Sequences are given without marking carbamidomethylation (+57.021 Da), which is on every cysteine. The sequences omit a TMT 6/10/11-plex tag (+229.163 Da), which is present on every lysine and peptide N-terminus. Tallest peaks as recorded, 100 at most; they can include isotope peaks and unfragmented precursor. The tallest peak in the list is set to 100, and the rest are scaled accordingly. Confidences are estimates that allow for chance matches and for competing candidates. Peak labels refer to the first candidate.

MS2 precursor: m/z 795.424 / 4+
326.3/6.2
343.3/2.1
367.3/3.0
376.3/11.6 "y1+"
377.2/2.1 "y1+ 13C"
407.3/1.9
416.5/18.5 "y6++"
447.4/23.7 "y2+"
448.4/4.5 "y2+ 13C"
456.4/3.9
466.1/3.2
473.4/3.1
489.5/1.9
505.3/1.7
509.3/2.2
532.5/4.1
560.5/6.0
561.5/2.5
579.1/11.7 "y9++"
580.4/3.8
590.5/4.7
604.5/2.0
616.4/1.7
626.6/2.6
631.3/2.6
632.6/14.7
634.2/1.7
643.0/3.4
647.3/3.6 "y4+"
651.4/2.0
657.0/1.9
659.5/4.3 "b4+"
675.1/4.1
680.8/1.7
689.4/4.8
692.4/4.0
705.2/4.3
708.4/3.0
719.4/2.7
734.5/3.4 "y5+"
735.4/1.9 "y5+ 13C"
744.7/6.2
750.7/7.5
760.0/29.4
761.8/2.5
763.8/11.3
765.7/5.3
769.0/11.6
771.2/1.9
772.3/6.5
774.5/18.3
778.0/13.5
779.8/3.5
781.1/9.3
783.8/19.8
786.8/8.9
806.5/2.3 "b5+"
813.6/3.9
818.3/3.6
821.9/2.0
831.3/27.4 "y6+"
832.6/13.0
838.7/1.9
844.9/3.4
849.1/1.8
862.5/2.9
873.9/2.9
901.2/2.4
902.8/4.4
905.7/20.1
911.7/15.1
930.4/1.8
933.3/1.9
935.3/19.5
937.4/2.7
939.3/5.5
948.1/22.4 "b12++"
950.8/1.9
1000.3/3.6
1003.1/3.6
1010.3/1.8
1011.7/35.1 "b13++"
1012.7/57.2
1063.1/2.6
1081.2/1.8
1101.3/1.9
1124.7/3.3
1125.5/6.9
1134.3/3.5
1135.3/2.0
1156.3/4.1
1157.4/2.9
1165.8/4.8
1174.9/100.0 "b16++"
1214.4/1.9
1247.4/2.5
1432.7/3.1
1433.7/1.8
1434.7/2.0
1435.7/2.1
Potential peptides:
  SNEVFQESEEEKQPEVPSSLAK (very strong, 99%)
Molecular formula: C130[13C]12H227N30[15N]3O48
Monoisotopic mass: 3177.6650 Da
Cleavages seen: 9 of 21
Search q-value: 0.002
Organism: Homo sapiens
Termini: one end was not made by the enzyme

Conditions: Sample from Homo sapiens. Conditions of this sample: run type: fraction series; material: hiPSC-derived pancreatic endocrine cells and adult pancreatic islets (mixed in TMT pool); extract: basic pH reversed-phase peptide fraction. Enzyme: trypsin. Mass spectrometer: Orbitrap Fusion. Fragmentation method: CID. Low-resolution MS/MS; allow 0.5 m/z on fragment masses.